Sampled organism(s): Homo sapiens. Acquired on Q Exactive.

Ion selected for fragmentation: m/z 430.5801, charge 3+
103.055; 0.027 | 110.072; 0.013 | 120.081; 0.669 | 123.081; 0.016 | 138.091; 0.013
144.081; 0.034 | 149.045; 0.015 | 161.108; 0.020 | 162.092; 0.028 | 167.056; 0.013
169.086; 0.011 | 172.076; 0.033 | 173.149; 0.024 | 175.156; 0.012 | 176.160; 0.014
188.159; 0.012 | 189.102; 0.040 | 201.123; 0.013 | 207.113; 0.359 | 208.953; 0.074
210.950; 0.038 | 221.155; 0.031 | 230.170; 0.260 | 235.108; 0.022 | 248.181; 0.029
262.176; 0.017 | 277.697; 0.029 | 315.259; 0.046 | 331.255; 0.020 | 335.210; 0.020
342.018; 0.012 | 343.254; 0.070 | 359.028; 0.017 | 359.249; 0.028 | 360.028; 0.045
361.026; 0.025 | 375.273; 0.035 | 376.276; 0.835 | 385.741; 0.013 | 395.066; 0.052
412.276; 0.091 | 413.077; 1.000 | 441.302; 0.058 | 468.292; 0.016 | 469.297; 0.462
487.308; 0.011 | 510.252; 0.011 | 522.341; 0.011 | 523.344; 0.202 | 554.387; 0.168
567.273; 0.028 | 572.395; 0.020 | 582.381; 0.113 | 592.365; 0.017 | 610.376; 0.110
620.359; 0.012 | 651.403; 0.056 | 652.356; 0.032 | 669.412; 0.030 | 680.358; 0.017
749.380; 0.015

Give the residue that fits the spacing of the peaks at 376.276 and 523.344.
The gap equals 147.068 and corresponds to phenylalanine (F), which has a residue mass of 147.068.

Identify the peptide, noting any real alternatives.
[TMT6plex]-LS[Phospho]GLSFK[TMT6plex]
Est. probability: 99%

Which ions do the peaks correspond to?
120.081 immonium F; 201.123 int(LS); 207.113 int(SF-CO); 230.170 tag ion; 235.108 int(SF); 262.176 y2++; 315.259 a1; 343.254 b1; 359.249 y1-NH3; 376.276 y1; 412.276 b2-H3PO4; 469.297 b3-H3PO4; 510.252 b2; 523.344 y2; 567.273 b3; 582.381 b4-H3PO4; 592.365 y3-H2O; 610.376 y3; 652.356 a4; 669.412 b5-H3PO4; 680.358 b4; 749.380 b5-H2O